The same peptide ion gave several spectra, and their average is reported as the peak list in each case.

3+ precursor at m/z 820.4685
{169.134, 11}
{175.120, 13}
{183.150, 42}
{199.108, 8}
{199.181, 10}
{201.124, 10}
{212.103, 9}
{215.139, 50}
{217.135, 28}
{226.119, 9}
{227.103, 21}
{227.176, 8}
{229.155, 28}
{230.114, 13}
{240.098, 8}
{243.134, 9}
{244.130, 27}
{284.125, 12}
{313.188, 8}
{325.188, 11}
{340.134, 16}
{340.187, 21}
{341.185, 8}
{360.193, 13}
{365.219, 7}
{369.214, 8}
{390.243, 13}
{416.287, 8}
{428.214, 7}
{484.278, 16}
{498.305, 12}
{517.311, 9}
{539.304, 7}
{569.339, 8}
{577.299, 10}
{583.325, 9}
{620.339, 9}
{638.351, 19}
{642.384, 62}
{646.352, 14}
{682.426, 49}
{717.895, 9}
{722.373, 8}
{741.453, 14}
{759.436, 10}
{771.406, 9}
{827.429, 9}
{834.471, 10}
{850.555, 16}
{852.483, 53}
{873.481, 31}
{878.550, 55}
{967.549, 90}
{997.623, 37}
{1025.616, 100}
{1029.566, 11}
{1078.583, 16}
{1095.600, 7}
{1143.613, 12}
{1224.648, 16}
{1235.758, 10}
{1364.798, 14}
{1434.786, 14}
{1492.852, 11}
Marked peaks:
| m/z | ion |
|---|---|
| 199.108 | PE-CO internal |
| 199.181 | LL-CO internal |
| 215.139 | IE-CO internal |
| 226.119 | QP internal |
| 227.103 | PE internal |
| 227.176 | LL internal |
| 229.155 | y2-NH3 |
| 243.134 | IE internal |
| 284.125 | PEG internal |
| 340.187 | PIE internal |
| 341.185 | PIE internal iso1 |
| 390.243 | b7(2+) |
| 416.287 | y4 |
| 484.278 | y9(2+) |
| 498.305 | b4 |
| 539.304 | y10-H2O(2+) |
| 569.339 | b5 |
| 642.384 | y6 |
| 682.426 | b6 |
| 717.895 | y13(2+) |
| 741.453 | y7 |
| 850.555 | a8 |
| 852.483 | y8-H2O |
| 878.550 | b8 |
| 967.549 | y9 |
| 997.623 | a9 |
| 1025.616 | b9 |
| 1078.583 | y10-NH3 |
| 1095.600 | y10 |
| 1224.648 | y11 |
| 1235.758 | b11 |
| 1364.798 | b12 |
| 1434.786 | y13 |
| 1492.852 | b13 |
Best match: RLLDALPVFPIEQPEVPEGIVK (0.99)
Formula: C115H187N27O32 | Calculated mass: 2458.3835 Da | Bond coverage: 12 of 21 | Protein: ATP-dependent DNA helicase DinG (dinG, P27296) | Protein positions: 682-703 | Order not fixed by the main ion series: R1-D4, P10-I11, P14-E15, P17-E18, G19-K22

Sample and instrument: Material from Escherichia coli was analysed. Method used for fragmentation: HCD.